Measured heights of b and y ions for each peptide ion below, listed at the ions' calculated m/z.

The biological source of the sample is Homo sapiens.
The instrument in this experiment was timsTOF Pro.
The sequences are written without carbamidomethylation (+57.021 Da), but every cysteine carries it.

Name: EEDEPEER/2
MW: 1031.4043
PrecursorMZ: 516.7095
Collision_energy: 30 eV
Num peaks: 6
374.12 12 b(3)
433.20 19 y(3)
530.26 100 y(4)
659.30 6 y(5)
774.33 25 y(6)
903.37 16 y(7)

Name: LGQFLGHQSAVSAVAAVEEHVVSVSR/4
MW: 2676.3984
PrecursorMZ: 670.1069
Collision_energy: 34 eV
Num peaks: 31
299.17 62 b(3)
392.23 66 y(7)++
448.25 47 y(4)
484.75 60 b(9)++
520.27 61 b(10)++
521.27 79 y(9)++
547.32 49 y(5)
570.80 86 y(10)++
606.32 82 y(11)++
616.35 41 b(6)
641.84 96 y(12)++
646.39 100 y(6)
691.38 46 y(13)++
698.37 76 b(14)++
726.89 75 y(14)++
770.41 46 y(15)++
783.45 95 y(7)
855.46 58 y(17)++
881.46 48 b(8)
912.49 63 y(8)
968.49 16 b(9)
1039.53 27 b(10)
1041.53 29 y(9)
1060.05 54 y(21)++
1138.60 32 b(11)
1225.63 40 b(12)
1282.66 21 y(25)++
1282.68 47 y(12)
1296.67 34 b(13)
1452.78 30 y(14)
1638.88 56 y(16)

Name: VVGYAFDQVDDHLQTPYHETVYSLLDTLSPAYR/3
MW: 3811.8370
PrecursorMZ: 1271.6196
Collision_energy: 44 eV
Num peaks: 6
490.27 32 b(5)
506.27 37 y(4)
593.30 28 y(5)
922.46 100 y(8)
1035.55 19 y(9)
1063.03 28 y(18)++

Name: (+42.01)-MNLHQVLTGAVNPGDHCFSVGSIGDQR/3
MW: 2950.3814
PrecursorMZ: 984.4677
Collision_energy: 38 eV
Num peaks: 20
303.18 40 y(2)
383.19 73 b(6)++
401.19 73 b(3)
538.24 70 b(4)
666.30 42 b(5)
681.81 100 y(12)++
732.36 61 y(7)
765.37 72 b(6)
816.37 57 y(15)++
863.92 51 b(16)++
878.46 53 b(7)
986.95 28 y(19)++
1037.47 45 y(20)++
1065.53 45 y(10)
1107.56 6 b(10)
1143.55 83 y(22)++
1207.58 40 y(23)++
1320.67 32 b(12)
1362.62 57 y(12)
1389.14 81 b(26)++

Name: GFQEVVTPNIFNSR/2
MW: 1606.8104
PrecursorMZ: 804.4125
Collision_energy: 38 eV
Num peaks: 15
333.16 24 b(3)
462.20 40 b(4)
523.26 37 y(4)
561.27 33 b(5)
660.34 36 b(6)
750.39 3 y(6)
761.38 23 b(7)
847.44 100 y(7)
858.44 19 b(8)
948.49 82 y(8)
972.48 27 b(9)
1047.56 47 y(9)
1085.56 11 b(10)
1146.63 21 y(10)
1275.67 12 y(11)

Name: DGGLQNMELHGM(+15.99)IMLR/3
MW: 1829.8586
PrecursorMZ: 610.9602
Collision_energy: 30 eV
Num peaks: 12
343.16 59 b(4)
437.23 90 y(7)++
471.22 85 b(5)
585.26 99 b(6)
623.81 95 y(10)++
679.36 100 y(5)
680.83 87 y(11)++
736.38 40 y(6)
744.86 76 y(12)++
801.40 78 y(13)++
829.91 88 y(14)++
873.44 31 y(7)